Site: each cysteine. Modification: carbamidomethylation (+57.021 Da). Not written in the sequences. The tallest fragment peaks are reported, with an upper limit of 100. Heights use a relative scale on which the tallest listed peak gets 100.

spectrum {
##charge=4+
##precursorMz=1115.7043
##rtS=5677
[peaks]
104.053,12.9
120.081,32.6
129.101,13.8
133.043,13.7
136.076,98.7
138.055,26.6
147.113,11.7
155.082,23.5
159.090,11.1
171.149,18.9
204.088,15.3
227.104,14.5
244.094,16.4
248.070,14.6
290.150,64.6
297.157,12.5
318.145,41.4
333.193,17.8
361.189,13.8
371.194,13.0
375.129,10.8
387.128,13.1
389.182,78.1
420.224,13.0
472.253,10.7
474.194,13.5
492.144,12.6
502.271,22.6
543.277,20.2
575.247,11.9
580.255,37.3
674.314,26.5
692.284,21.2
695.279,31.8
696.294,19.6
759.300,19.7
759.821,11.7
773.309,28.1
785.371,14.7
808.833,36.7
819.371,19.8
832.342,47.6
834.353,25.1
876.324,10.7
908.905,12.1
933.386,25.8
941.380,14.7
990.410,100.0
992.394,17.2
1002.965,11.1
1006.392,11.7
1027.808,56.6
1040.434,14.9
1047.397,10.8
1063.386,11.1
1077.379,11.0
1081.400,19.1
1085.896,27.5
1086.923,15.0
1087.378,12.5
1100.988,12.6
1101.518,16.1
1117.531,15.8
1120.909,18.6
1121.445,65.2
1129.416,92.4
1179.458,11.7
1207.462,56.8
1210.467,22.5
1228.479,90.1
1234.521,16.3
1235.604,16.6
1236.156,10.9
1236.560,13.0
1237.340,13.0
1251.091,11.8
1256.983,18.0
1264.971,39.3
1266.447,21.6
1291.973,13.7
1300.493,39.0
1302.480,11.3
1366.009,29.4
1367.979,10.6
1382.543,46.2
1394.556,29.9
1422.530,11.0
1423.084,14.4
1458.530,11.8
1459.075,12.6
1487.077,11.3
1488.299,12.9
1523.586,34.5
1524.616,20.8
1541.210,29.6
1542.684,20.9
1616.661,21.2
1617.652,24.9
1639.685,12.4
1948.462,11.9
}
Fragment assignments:
147.113,y1
333.193,y2
420.224,y3
580.255,y4
695.279,y5
832.342,y6
933.386,y7
990.410,y8
1121.445,y9
1234.521,y10
1394.556,y11
1523.586,y12
941.380,y15++
1085.896,y17++
1129.416,y18++
1207.462,y20++
1264.971,y21++
1300.493,y22++
1366.009,y23++
1422.530,y24++
371.194,b4
543.277,b6
674.314,b7
834.353,b8
1081.400,b10
1228.479,b11
1382.543,b13
1616.661,b15
129.101,y1-H2O
1077.379,y17-NH3++
1120.909,y18-NH3++
1291.973,y22-NH3++
1063.386,b10-H2O
1210.467,b11-H2O
171.149,a2
155.082,int. PG
244.094,int. DQ
248.070,int. CS
318.145,int. PGY
389.182,int. PGYA
104.053,imm M
120.081,imm F
133.043,imm C(cam)
136.076,imm Y
159.090,imm W
1617.652,b15 isotope
Shortlist:
1. VVGDTAMCSCFPGYAIMADGVSCEDQDECLMGTHDCSWK (90%)
Elemental formula: C182H275N49O66S8
Calculated monoisotopic mass: 4458.7434 Da
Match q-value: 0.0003
Protein: Fibulin-2 (Fbln2, P37889)
Precursor neutral mass: 4458.788 Da

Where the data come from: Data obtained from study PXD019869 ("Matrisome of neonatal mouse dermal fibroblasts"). The sample was obtained from Mus musculus. The proteins were cleaved with trypsin. Acquisition was done on LTQ Orbitrap Velos.